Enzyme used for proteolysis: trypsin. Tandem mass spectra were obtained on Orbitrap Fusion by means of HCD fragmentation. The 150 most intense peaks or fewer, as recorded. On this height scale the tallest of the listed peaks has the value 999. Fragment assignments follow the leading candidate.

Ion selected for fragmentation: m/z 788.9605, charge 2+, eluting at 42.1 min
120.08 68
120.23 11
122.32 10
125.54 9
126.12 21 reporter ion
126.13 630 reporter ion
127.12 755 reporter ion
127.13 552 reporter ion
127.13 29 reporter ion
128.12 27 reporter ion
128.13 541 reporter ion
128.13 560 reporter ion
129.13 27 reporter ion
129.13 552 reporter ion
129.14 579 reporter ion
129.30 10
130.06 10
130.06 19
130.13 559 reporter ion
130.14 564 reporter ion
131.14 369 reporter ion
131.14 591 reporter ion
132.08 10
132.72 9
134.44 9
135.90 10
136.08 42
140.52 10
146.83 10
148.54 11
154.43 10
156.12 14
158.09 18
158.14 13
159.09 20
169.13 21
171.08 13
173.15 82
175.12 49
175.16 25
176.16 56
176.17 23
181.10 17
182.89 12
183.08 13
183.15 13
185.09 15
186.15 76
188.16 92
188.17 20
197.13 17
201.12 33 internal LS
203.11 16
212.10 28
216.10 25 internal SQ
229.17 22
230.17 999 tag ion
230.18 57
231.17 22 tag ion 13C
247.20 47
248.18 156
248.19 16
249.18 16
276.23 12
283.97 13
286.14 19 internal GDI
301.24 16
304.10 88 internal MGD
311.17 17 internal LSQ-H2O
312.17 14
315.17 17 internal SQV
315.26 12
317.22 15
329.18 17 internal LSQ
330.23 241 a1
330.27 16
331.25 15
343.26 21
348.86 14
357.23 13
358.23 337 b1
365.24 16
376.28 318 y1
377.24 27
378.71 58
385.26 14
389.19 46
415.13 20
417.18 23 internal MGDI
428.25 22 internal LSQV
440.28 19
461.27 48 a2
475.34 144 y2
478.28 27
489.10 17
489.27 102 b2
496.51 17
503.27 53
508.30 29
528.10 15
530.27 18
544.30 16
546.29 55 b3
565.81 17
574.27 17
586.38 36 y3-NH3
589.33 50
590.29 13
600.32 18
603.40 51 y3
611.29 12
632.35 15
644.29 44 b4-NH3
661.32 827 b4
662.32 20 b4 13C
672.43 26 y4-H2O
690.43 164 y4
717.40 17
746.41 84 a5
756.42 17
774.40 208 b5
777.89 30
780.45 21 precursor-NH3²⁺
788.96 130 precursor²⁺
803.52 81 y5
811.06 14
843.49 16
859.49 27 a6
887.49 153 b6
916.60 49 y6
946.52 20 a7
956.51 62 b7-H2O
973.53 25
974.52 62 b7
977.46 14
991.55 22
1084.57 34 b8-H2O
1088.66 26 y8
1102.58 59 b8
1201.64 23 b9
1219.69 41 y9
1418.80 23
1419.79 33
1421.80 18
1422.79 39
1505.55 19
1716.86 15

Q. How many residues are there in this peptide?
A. 10 residues.

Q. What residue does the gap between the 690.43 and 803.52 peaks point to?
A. The spacing comes out at 113.09. That corresponds to leucine or isoleucine (L/I), residue mass 113.08.

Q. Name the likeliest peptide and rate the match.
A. [TMT6plex]-QMGDILSQVK[TMT6plex] (prob. 0.99)

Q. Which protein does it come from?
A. Protein unc-13 homolog A (Unc13a, Q62768), residues 1331 to 1340.